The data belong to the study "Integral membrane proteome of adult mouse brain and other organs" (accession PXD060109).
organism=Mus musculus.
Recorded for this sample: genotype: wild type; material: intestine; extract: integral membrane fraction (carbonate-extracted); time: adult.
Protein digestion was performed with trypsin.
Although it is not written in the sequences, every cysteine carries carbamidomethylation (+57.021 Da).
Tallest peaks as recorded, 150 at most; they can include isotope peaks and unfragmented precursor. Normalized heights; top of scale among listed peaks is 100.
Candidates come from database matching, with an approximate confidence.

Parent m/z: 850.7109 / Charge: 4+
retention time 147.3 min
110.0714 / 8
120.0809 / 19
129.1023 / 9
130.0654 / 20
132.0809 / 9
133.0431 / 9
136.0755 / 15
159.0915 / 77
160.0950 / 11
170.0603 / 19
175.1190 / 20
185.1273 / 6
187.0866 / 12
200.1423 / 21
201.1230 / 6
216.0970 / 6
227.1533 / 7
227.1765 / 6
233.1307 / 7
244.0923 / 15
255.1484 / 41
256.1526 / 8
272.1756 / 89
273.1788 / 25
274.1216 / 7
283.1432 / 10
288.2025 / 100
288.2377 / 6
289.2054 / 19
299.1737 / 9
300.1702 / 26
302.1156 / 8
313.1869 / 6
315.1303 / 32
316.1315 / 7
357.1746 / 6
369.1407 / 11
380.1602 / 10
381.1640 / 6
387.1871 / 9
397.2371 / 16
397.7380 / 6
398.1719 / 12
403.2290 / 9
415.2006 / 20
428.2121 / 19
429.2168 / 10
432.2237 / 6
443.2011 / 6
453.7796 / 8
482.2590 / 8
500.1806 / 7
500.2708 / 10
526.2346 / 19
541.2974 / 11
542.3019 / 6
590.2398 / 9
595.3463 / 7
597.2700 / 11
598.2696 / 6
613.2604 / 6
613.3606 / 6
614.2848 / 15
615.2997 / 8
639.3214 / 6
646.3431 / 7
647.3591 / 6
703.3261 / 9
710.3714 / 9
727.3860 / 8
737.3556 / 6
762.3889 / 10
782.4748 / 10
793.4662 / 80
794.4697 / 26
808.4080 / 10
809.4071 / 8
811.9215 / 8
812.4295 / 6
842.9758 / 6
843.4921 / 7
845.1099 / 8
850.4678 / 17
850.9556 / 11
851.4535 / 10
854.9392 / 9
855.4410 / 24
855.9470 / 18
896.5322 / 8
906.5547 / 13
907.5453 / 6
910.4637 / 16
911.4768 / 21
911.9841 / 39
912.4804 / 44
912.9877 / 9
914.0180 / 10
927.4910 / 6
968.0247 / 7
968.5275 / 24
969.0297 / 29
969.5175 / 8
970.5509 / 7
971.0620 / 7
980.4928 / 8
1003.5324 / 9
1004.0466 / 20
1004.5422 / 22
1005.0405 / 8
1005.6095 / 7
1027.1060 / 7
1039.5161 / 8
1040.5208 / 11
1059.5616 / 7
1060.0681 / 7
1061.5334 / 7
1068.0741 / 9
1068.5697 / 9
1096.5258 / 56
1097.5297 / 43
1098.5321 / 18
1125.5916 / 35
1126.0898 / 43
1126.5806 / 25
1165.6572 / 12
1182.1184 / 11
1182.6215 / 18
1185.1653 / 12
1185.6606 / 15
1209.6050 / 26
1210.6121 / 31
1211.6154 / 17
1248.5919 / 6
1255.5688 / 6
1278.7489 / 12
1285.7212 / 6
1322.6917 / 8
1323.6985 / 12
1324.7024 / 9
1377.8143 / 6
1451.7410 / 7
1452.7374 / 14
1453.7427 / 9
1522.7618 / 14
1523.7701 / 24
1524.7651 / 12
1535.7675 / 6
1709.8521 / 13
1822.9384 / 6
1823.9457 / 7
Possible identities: {"AGGAWM[Oxidation]LGASLGCVLLAAHAVVLCVLPVHVSVR": "90%"}
PTMs: oxidation on M6; Molecular formula: C152H251N43O39S3; Precursor error: +0.1 ppm; Matched intensity: 19%; Bond coverage: 16 of 32; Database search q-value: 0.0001; Protein match: Sterol O-acyltransferase 2 (Soat2, O88908); Taxon: Mus musculus; Order not fixed by the main ion series: A1-W5, G8-L11, G12-V14, H19-V21, P27-V28, H29-V32
Assignments:
110.0714,imm(H)
133.0431,imm(C(cam))
159.0915,imm(W)
160.0950,imm(W) isotope
175.1190,y(1)
216.0970,int GAS
299.1737,y(5)^2+
397.2371,y(7)^2+
397.7380,y(7)^2+ isotope
443.2011,b(5)
453.7796,y(8)^2+
590.2398,b(6)
639.3214,b(7)-CH4SO
703.3261,b(7)
793.4662,y(7)
794.4697,y(7) isotope
842.9758,y(15)^2+
906.5547,y(8)
914.0180,y(17)^2+
970.5509,y(18)^2+
1005.6095,y(9)
1027.1060,y(19)^2+
1061.5334,b(22)^2+
1165.6572,y(10)
1185.1653,y(22)^2+
1185.6606,y(22)^2+ isotope
1278.7489,y(11)
1377.8143,y(12)
Likely interfering peptide: WLDQAILSVAEILGETYKDDIR, charge 3, m/z 850.11; its peaks: y(2) 288.2025, b(2) 300.1702, y(3) 403.2290, y(7) 910.4637, b(8) 927.4910, y(9) 1096.5258, y(10) 1209.6050, y(11) 1322.6917, y(12) 1451.7410